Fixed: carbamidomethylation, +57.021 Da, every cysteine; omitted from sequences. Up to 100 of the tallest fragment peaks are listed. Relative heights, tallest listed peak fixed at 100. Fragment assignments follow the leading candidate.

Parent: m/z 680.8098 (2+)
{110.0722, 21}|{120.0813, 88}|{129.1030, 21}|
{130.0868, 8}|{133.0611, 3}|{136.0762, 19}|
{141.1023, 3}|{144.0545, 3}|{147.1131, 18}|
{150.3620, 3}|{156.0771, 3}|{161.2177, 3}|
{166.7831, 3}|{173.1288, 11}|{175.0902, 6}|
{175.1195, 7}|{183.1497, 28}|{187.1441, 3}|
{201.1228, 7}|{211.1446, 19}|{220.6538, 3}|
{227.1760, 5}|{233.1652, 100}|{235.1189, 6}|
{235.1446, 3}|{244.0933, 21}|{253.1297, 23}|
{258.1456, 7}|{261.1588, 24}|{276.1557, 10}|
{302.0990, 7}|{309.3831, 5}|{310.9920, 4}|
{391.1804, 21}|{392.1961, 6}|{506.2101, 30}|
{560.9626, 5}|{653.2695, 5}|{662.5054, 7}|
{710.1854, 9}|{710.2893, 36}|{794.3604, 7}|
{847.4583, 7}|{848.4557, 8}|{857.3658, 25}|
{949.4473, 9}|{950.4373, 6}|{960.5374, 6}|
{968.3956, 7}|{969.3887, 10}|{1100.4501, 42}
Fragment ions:
- y1, 147.1131
- y2, 276.1557
- y3, 391.1804
- y4, 506.2101
- y5, 653.2695
- y6, 710.2893
- y7, 857.3658
- y9, 1100.4501
- b2, 261.1588
- y1-18, 129.1030
- y1-17, 130.0868
- y2-18, 258.1456
- y8-17, 968.3956
- a2, 233.1652
- int DQ, 244.0933
- imm(F), 120.0813
Peptide: FIDQFGFN[+0.9840]DEK (0.99)
PTMs: deamidation on N8 | Theoretical neutral mass: 1359.5983 Da | Share of listed intensity explained: 63% | Protein match: Serine/threonine-protein phosphatase 6 regulatory subunit 3 (PPP6R3, Q5H9R7) | Position in protein: 558-568 | Protein's organism: Homo sapiens

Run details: Source species: Homo sapiens. Fragmentation: HCD.